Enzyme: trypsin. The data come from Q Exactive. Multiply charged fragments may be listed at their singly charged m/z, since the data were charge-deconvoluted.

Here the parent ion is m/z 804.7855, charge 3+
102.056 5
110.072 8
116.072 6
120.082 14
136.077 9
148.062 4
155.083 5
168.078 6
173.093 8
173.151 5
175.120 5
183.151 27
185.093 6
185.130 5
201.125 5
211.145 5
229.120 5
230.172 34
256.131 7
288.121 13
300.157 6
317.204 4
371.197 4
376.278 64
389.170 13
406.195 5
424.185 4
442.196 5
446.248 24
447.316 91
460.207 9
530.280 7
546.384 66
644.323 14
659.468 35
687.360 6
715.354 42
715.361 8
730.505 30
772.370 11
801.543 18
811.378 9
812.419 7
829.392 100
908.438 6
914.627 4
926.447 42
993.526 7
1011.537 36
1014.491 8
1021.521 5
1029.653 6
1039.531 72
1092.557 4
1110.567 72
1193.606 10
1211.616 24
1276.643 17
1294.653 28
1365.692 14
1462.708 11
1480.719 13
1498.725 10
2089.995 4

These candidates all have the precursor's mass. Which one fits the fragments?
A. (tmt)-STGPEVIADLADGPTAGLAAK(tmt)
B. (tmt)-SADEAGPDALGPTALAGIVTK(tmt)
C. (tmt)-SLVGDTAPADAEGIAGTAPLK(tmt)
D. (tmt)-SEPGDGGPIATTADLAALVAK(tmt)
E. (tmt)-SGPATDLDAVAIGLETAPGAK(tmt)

D, that is, (tmt)-SEPGDGGPIATTADLAALVAK(tmt). b and y ions that find a matching peak: 3 for A, 2 for B, 2 for C, 18 for D and 3 for E.

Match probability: 0.99
Fragment annotation: 102.056: imm. E | 155.083: int. PG | 173.093: int. AT | 183.151: int. PI-CO | 185.130: int. IA | 201.125: int. DL-CO | 211.145: int. PI | 229.120: int. DL | 230.172: intact tag | 288.121: int. TAD | 300.157: int. ADL | 317.204: b1 | 371.197: int. ADLA | 376.278: y1 | 389.170: int. TTAD | 446.248: b2 | 447.316: y2 | 546.384: y3 | 659.468: y4 | 715.354: b5 | 730.505: y5 | 772.370: b6 | 801.543: y6 | 811.378: b7-H2O | 829.392: b7 | 908.438: b8-H2O | 914.627: y7 | 926.447: b8 | 1011.537: a9 | 1021.521: b9-H2O | 1029.653: y8 | 1039.531: b9 | 1092.557: b10-H2O | 1110.567: b10 | 1193.606: b11-H2O | 1211.616: b11 | 1294.653: b12-H2O | 1365.692: b13-H2O | 1480.719: b14-H2O | 1498.725: b14